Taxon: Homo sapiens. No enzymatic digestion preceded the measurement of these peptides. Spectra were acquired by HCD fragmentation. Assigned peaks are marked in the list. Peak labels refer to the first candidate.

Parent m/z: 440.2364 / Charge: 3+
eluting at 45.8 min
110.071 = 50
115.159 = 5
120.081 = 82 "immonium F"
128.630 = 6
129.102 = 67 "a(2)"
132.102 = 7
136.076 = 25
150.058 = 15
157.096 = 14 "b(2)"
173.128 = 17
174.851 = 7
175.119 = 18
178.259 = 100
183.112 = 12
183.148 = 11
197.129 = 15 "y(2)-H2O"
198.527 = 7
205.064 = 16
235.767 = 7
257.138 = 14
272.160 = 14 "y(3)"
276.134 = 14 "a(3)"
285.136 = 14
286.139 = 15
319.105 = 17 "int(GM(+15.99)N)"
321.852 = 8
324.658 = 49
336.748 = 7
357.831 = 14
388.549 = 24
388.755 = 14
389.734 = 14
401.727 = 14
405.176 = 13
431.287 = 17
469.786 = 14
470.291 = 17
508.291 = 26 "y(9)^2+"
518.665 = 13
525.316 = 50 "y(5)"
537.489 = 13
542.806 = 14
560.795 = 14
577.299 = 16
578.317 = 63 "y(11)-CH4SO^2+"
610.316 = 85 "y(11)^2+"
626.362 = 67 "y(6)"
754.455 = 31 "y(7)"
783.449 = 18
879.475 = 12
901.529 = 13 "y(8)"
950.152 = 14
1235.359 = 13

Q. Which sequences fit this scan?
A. VGM(+15.99)NFKTPRGPV
Confidence: almost certain, 99%
Close rivals: n/a

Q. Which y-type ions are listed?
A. y3, y5, y6, y7, y8, y9 and y11.

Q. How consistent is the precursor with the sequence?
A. Calculated m/z: 440.2361; error: +0.8 ppm.